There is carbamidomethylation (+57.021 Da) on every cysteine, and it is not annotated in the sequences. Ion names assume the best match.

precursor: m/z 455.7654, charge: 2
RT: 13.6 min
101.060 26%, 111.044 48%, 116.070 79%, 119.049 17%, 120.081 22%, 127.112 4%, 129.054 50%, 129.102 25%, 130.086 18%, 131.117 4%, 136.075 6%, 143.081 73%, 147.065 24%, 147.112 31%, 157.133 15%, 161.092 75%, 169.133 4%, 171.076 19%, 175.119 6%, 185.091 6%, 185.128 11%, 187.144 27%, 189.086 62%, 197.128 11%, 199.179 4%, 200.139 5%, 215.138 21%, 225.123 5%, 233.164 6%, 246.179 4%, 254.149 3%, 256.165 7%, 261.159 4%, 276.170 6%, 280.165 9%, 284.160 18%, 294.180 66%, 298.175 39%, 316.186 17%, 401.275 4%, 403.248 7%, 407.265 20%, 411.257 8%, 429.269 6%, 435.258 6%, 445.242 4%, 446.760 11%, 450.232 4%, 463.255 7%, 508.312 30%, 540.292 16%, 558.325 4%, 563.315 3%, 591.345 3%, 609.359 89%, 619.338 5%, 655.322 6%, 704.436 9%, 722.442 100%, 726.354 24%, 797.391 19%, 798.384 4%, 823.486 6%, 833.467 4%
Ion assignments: 147.112: y1, 294.180: y2, 407.265: y3, 508.312: y4, 609.359: y5, 722.442: y6, 823.486: y7, 189.086: b2, 129.102: y1-H2O, 130.086: y1-NH3, 276.170: y2-H2O, 591.345: y5-H2O, 704.436: y6-H2O, 171.076: b2-H2O, 284.160: b3-H2O, 161.092: a2, 446.760: precursor-H2O²⁺, 187.144: int TL-CO, 197.128: int TL-H2O, 215.138: int TL, 233.164: int LF-CO, 261.159: int LF, 298.175: int TLT-H2O, 316.186: int TLT, 429.269: int LTTL, 463.255: int TTLF, 120.081: F immonium
Hits: {"STLTTLFK": 0.99}
Modified residues: none; Formula: C42H71N9O13; Calculated monoisotopic mass: 909.5171 Da; Bonds covered: 7 of 7; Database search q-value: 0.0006; Organism: Dictyostelium discoideum; Neutral mass: 909.516 Da; Order not shown by the fragments: none

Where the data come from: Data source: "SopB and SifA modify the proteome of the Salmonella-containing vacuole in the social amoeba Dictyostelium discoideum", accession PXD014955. The study covers Dictyostelium discoideum and Salmonella enterica subsp. enterica serovar Typhimurium str. 14028S. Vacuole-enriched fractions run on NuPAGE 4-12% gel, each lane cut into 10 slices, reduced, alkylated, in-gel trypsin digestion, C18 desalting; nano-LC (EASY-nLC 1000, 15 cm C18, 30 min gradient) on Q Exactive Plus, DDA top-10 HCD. Sample details: fraction: gel slice 1. Protease used: trypsin. The experiment used HCD for fragmentation.